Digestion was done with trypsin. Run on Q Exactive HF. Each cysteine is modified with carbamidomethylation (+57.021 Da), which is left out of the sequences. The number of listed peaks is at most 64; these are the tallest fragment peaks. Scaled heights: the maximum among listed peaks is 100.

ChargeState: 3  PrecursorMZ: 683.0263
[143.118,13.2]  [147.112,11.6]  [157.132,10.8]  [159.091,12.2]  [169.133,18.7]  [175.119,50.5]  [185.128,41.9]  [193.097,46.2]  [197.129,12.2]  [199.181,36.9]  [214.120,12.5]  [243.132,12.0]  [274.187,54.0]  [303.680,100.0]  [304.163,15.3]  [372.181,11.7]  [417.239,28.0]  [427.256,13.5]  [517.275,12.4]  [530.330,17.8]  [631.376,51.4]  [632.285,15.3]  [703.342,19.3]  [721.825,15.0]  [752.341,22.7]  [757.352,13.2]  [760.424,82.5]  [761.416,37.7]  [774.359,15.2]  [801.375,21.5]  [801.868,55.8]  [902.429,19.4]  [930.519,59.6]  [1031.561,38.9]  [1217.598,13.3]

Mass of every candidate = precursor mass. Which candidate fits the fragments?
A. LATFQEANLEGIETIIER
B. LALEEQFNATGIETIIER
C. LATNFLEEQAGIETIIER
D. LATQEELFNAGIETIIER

Chosen: B (LALEEQFNATGIETIIER).

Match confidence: 99%
Annotation: 175.119 y1, 304.163 y2, 417.239 y3, 530.330 y4, 631.376 y5, 760.424 y6, 930.519 y8, 1031.561 y9, 185.128 b2, 427.256 b4, 157.132 a2, 243.132 int. LE